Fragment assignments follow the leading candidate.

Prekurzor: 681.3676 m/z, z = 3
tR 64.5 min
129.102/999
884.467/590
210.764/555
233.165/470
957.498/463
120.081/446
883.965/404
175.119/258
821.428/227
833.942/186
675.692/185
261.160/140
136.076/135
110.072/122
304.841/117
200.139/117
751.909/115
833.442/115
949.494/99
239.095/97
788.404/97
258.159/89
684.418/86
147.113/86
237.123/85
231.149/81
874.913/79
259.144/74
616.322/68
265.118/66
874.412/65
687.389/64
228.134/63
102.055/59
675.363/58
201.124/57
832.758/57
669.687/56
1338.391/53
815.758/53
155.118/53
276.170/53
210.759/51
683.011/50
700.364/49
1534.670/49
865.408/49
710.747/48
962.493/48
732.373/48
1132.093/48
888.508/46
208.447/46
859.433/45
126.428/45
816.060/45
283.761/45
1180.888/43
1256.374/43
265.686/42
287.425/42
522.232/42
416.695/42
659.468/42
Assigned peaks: 102.055 -> immonium E; 120.081 -> immonium F; 136.076 -> immonium Y; 175.119 -> y1; 258.159 -> b2-H2O; 259.144 -> b2-NH3; 276.170 -> b2; 675.363 -> precursor-H2O^3; 675.692 -> precursor-NH3^3; 684.418 -> y5; 687.389 -> y10^2; 751.909 -> y11^2; 833.442 -> y12^2; 833.942 -> y12^2+i; 883.965 -> y13^2; 884.467 -> y13^2+i; 957.498 -> y14^2
Suggested sequence: KFTYEEYLQRPLWIR
Assignment confidence: secure
PTMs: none
Monoisotopic mass: 2041.0785 Da
Intensity explained: 40%
Backbone bonds with an ion: 7 of 14
Protein match: Major cardiolipin synthase ClsA (clsA, P71040)
Species: Bacillus subtilis
Precursor neutral mass: 2041.081 Da
Order taken from the database: E6-R10, P11-I14

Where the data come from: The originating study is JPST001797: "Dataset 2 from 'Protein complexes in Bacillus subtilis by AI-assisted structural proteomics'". The analysed material came from Bacillus subtilis subsp. subtilis str. 168. Whole-cell crosslinking mass spectrometry maps protein-protein interactions in Bacillus subtilis. Cells were crosslinked in suspension with the cleavable crosslinker DSSO, lysed, and this dataset covers the cell debris (insoluble) proteome, digested, enriched and fractionated by strong cation exchange and peptide size exclusion chromatography. Interactions were used to validate AlphaFold-Multimer structural models. Sample details: strain: 168; material: cell debris (insoluble fraction); treatment: in-cell crosslinking with DSSO; fraction: SCX 14. Cleavage enzyme: trypsin. Which instrument? Q Exactive HF.